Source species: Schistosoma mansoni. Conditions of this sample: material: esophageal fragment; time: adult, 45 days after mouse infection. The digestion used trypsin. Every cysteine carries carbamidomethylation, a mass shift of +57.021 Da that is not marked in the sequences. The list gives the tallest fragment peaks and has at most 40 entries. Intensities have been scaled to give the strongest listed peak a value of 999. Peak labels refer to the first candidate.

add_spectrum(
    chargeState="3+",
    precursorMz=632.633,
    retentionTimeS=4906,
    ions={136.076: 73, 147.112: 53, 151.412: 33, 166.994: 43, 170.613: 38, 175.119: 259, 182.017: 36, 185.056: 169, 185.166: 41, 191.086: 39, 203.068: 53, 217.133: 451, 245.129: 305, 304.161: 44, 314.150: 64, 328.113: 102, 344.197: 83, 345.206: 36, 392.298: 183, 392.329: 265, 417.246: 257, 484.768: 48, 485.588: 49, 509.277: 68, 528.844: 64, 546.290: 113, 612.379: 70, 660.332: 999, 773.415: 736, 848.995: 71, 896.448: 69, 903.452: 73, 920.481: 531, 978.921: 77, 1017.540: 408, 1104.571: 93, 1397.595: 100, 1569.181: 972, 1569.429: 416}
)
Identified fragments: 175.12 is y1 +R, 304.16 is y2 +E, 417.25 is y3 +L, 546.29 is y4 +E, 660.33 is y5 +N, 773.42 is y6 +L, 920.48 is y7 +F, 1017.54 is y8 +P, 509.28 is y8^2, 1104.57 is y9 +S, 328.11 is b3 +DDP, 903.45 is y7-NH3, 203.07 is a2, 217.13 is PF-CO internal, 245.13 is PF internal, 344.20 is PFV internal
Peptide call: DDPFVSMSPFLNELER, 99%
PTMs: none
Calculated monoisotopic mass: 1894.8771 Da
Matched intensity: 60%
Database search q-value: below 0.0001
Precursor neutral mass: 1894.877 Da
Order taken from the database: D1-P3, F4-M7